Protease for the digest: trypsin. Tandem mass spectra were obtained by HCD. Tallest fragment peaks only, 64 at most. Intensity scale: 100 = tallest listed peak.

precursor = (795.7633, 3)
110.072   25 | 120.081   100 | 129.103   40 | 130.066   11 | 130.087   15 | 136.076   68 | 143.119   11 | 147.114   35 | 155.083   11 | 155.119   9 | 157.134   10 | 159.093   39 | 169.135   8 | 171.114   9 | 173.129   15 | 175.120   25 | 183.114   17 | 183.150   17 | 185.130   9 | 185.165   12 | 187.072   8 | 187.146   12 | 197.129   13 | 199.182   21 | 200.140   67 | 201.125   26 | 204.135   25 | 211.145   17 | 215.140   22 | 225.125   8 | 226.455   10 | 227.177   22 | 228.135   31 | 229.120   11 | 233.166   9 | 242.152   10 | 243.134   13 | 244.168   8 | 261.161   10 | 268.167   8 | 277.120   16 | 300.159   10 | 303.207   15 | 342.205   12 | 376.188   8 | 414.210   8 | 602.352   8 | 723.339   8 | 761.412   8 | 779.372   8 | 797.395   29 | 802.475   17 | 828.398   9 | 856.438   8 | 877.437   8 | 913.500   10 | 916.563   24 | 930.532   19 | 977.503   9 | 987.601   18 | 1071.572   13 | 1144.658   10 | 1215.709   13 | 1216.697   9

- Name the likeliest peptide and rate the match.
  NIWADDLAASLATLQSLEAVVGK
Reliability: confident

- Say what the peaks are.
  y1 at 147.114, y2 at 204.135, y3 at 303.207, y6 at 602.352, y8 at 802.475, y9 at 930.532, y11 at 1144.658, y12 at 1215.709, b2 at 228.135, b3 at 414.210, b7 at 828.398, y1-18 at 129.103, y1-17 at 130.087, y9-17 at 913.500, a2 at 200.140, int(DLA) at 300.159, W immonium at 159.093

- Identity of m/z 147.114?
  At m/z 147.114: y1, corresponding to the last residue (K), charge 1+.

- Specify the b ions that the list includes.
  b2, b3 and b7.